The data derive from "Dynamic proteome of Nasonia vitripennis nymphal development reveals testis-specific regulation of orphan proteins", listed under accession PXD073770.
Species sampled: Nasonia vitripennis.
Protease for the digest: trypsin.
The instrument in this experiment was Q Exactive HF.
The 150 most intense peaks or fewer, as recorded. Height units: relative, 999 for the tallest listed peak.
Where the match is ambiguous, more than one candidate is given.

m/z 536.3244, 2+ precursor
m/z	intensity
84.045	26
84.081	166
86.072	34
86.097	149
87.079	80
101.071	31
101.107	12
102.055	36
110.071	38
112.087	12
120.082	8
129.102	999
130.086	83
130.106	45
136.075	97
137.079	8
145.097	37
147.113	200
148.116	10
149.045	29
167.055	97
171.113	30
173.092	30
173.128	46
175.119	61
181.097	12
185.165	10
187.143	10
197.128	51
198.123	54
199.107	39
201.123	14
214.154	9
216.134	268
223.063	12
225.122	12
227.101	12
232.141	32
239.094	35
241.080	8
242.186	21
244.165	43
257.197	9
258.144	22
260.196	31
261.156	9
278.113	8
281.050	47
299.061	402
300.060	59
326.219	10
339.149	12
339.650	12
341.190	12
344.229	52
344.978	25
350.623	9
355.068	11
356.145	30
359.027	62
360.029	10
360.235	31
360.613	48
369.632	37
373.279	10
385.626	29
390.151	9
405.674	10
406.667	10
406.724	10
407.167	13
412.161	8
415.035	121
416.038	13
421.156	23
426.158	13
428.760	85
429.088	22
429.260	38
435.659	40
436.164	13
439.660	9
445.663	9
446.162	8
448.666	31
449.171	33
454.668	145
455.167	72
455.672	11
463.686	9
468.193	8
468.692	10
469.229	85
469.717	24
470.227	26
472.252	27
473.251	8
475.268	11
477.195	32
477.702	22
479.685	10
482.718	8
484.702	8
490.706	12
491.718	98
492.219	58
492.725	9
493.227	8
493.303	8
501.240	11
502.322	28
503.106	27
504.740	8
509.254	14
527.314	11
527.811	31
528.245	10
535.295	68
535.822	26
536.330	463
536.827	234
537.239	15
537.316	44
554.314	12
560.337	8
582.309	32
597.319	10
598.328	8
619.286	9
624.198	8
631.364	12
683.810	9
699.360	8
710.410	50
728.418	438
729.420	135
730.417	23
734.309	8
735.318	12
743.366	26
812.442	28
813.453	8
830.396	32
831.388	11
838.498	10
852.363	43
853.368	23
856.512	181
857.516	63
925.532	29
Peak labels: [(147.113, "y1+ +K"), (260.196, "y2+ +I"), (373.279, "y3+ +L"), (502.322, "y4+ +E"), (631.364, "y5+ +E"), (728.418, "y6+ +P"), (856.512, "y7+ +K"), (428.760, "y7++"), (216.134, "b2+ +SK"), (344.229, "b3+ +K"), (699.360, "b6+ +PEE"), (812.442, "b7+ +L"), (406.724, "b7++"), (925.532, "b8+ +I"), (129.102, "y1-H2O+"), (130.086, "y1-NH3+"), (242.186, "y2-H2O+"), (710.410, "y6-H2O+"), (838.498, "y7-H2O+"), (198.123, "b2-H2O+"), (199.107, "b2-NH3+"), (326.219, "b3-H2O+"), (527.314, "precursor-H2O++"), (527.811, "precursor-NH3++"), (356.145, "PEE internal"), (469.229, "PEEL internal"), (582.309, "PEELI internal"), (84.045, "immonium E-H2O"), (84.081, "immonium K-NH3"), (86.097, "immonium L/I"), (101.107, "immonium K"), (102.055, "immonium E"), (130.106, "y1-H2O+ isotope"), (148.116, "y1+ isotope"), (429.260, "y7++ isotope"), (729.420, "y6+ isotope"), (730.417, "y6+ 2nd isotope"), (857.516, "y7+ isotope")]
Best match: SKKPEELIK, probability 99%
Modified residues: none; Calculated mass: 1070.6336 Da; Error: +0.6 ppm; Backbone bonds with an ion: 7 of 8; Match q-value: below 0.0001; Species: Nasonia vitripennis